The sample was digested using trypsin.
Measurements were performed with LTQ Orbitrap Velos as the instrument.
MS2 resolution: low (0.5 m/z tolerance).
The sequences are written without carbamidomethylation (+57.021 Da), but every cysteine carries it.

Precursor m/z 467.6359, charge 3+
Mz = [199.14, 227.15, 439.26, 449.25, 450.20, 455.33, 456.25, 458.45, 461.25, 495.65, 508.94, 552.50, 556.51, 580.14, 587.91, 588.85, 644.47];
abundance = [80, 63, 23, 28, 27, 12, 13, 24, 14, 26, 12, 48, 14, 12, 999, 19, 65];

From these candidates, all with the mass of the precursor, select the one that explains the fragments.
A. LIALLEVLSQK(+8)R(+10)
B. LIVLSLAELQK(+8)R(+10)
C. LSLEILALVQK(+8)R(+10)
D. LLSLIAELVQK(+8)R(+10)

A

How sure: 0.99
Peaks accounted for: 199.14 = a2, 227.15 = b2, 439.26 = y7^2+, 449.25 = y3, 552.50 = y9^2+, 587.91 = y10^2+, 644.47 = y11^2+